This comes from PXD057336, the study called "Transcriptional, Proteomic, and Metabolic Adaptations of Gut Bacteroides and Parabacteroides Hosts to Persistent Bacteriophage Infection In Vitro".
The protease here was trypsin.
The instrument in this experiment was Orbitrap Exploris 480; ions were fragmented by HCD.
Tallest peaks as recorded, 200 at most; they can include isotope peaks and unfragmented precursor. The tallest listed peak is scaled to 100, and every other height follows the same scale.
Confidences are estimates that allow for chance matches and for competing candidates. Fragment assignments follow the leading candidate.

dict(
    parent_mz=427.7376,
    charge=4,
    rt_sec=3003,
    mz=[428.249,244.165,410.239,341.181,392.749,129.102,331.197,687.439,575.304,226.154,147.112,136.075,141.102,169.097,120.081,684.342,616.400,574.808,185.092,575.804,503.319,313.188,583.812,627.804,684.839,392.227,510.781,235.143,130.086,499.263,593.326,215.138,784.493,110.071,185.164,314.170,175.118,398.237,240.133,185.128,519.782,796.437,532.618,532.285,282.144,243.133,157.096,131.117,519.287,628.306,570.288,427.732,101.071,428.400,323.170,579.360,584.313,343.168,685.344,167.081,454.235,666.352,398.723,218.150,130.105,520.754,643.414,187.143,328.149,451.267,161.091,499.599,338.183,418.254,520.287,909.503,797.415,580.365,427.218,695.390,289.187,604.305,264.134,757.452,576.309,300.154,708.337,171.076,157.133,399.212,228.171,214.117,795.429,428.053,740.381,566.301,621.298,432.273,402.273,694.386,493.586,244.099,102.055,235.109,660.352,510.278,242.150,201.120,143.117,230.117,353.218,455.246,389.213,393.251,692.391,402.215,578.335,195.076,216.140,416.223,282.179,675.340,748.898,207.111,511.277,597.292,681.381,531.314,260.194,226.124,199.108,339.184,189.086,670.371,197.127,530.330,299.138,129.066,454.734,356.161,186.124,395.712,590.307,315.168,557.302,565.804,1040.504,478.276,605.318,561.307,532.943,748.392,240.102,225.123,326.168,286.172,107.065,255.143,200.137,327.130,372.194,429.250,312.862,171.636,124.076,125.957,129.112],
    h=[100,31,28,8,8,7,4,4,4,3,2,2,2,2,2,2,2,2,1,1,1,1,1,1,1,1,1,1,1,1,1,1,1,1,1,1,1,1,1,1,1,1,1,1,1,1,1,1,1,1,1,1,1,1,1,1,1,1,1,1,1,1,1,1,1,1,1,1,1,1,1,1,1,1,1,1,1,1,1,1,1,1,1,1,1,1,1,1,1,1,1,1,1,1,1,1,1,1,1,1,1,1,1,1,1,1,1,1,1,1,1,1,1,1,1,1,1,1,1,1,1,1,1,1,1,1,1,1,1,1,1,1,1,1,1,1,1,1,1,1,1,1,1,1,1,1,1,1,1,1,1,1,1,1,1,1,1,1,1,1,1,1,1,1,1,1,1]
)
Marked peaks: 147.112 y1+, 218.150 y2+, 289.187 y3+, 402.273 y4+, 531.314 y5+, 660.352 y6+, 797.415 y7+, 399.212 y7++, 1040.504 y9+, 520.754 y9++, 570.288 y10++, 627.804 y11++, 684.342 y12++, 748.392 y13++, 499.263 y13+++, 532.285 y14+++, 129.102 y1-H2O+, 130.086 y1-NH3+, 201.120 y2-NH3+, 454.235 y8-H2O++, 675.340 y12-H2O++, 185.164 a2+, 101.071 immonium Q, 102.055 immonium E, 110.071 immonium H, 130.105 y1-H2O+ isotope, 454.734 y8-H2O++ isotope, 499.599 y13+++ isotope, 532.618 y14+++ isotope, 628.306 y11++ isotope, 684.839 y12++ isotope, 685.344 y12++ 2nd isotope, 748.898 y13++ isotope
First choice: IVKIDVDQHEELAAK
Match probability: 90%
Molecular formula: C75H126N20O25
Mass error: +0.6 ppm
Matched intensity: 9%
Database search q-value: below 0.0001
Observed mass: 1706.921 Da
Stretches of unproven order: D7-Q8
Probably co-isolated: APALATAIK/2 at m/z 428.27, with 169.097 b2+, 240.133 b3+, 353.218 b4+, 503.319 y5+, 616.400 y6+, 687.439 y7+, 784.493 y8+